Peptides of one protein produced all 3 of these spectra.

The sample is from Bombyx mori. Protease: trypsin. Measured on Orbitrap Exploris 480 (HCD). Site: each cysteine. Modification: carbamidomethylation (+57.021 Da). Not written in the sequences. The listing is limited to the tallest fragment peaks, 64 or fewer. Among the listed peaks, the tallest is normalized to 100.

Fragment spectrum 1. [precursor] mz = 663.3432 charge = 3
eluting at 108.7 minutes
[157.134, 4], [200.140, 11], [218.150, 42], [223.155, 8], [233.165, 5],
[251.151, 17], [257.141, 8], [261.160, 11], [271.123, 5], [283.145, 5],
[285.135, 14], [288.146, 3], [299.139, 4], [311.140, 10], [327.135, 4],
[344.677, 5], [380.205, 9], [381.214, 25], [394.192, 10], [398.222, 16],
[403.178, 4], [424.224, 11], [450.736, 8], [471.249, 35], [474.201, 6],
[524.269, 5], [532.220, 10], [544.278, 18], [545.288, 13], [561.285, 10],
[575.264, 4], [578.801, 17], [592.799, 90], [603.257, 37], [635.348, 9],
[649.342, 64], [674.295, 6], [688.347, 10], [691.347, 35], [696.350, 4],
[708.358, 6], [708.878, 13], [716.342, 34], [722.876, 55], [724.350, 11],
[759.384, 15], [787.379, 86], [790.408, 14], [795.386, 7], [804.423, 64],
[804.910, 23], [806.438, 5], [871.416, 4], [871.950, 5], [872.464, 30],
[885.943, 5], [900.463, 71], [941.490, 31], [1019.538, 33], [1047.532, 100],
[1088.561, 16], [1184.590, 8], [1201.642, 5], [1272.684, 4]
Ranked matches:
- MRDEAIALFHLFYYAK (prob. 99%)
Ions assigned:
  200.140 y2-H2O
  218.150 y2
  223.155 internal-HL-CO
  233.165 internal-LF-CO
  251.151 internal-HL
  257.141 internal-FH-CO
  261.160 internal-LF
  271.123 b2-NH3
  283.145 internal-FY-CO
  285.135 internal-FH
  288.146 b2
  299.139 internal-YY-CO
  311.140 internal-FY
  327.135 internal-YY
  381.214 y3
  394.192 b7++
  398.222 internal-LFH
  403.178 b3
  424.224 internal-LFY
  450.736 b8++
  471.249 y7++
  474.201 internal-FYY
  524.269 b9++
  532.220 b4
  544.278 y4
  545.288 internal-FHLF
  561.285 internal-HLFY
  575.264 a5
  592.799 b10++
  603.257 b5
  649.342 b11++
  688.347 a6
  691.347 y5
  716.342 b6
  722.876 b12++
  759.384 a7
  787.379 b7
  804.423 y6
  872.464 a8
  885.943 b14++
  900.463 b8
  941.490 y7
  1019.538 a9
  1047.532 b9
  1088.561 y8
  1184.590 b10
  1201.642 y9
  1272.684 y10

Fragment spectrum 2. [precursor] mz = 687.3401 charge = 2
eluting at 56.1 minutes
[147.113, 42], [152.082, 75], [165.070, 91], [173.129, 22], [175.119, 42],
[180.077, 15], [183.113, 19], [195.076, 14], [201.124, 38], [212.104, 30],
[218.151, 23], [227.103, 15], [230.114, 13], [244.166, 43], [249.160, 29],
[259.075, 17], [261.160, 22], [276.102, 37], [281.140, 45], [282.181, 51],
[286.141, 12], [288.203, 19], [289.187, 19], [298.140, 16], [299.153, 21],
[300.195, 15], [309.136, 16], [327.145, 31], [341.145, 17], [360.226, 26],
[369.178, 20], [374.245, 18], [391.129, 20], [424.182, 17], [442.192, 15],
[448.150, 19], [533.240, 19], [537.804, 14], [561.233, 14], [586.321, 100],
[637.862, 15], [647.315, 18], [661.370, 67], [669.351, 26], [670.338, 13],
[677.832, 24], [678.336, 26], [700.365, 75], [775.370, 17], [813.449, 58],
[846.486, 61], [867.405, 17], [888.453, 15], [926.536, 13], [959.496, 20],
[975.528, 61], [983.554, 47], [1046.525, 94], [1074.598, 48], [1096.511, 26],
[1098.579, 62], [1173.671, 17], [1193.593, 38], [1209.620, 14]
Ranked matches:
- M[+15.9949]QDGLINPEAAAK (prob. 99%)
Ions assigned:
  147.113 y1
  201.124 y2-NH3
  212.104 b2-CH4SO
  218.151 y2
  259.075 b2-NH3
  276.102 b2
  286.141 internal-DGL
  289.187 y3
  298.140 internal-PEA
  341.145 internal-NPE
  360.226 y4
  369.178 internal-PEAA
  391.129 b3
  448.150 b4
  533.240 a5
  561.233 b5
  586.321 y6
  678.336 p-H2O++
  700.365 y7
  813.449 y8
  867.405 b8-H2O
  926.536 y9
  983.554 y10
  1098.579 y11
  1209.620 y12-NH3

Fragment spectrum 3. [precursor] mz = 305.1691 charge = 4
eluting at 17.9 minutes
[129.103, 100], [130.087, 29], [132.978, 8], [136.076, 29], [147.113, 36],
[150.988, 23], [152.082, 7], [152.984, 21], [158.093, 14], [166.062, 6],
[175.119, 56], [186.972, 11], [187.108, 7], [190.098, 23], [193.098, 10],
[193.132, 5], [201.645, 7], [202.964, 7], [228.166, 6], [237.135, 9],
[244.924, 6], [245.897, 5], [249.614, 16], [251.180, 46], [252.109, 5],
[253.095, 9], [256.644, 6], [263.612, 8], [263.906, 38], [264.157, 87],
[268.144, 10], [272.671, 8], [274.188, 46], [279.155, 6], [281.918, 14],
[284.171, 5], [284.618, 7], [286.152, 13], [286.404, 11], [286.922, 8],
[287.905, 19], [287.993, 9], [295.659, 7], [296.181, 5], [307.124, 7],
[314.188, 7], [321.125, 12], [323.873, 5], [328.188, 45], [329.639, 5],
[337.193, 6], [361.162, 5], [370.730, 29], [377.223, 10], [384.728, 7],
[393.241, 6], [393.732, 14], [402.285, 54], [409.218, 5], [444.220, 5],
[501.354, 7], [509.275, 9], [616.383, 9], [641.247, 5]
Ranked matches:
- NNHVHDVKVR (prob. 99%)
Ions assigned:
  158.093 y1-NH3
  175.119 y1
  193.132 y3-NH3++
  201.645 y3++
  251.180 y4++
  274.188 y2
  377.223 y6++
  402.285 y3
  501.354 y4
  616.383 y5

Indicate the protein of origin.
Arylphorin (733005, Q1HPP4).

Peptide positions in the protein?
MRDEAIALFHLFYYAK (104-119), MQDGLINPEAAAK (184-196), NNHVHDVKVR (492-501).

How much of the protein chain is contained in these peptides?
The sequence coverage is 39 of 703 residues, equal to 6%.